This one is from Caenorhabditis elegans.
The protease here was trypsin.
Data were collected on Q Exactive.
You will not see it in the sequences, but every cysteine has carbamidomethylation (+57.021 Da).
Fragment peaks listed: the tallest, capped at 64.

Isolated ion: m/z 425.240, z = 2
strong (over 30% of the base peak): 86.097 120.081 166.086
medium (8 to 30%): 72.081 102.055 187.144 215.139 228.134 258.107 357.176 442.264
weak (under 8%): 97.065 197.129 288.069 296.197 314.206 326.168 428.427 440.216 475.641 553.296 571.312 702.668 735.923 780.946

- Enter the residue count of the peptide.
  7 residues in total.

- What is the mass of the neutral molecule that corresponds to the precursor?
  848.465 Da [(m/z − 1.00728) × 2].

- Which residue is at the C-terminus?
  Phenylalanine, symbol F.

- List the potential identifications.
  TIVQEIF, 99%

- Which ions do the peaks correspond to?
  72.081 = immonium V; 86.097 = immonium L/I; 102.055 = immonium E; 120.081 = immonium F; 166.086 = y(1); 187.144 = a(2); 197.129 = b(2)-18; 215.139 = b(2); 228.134 = int VQ; 258.107 = int QE; 296.197 = b(3)-18; 314.206 = b(3); 357.176 = int VQE; 442.264 = b(4); 553.296 = b(5)-18; 571.312 = b(5)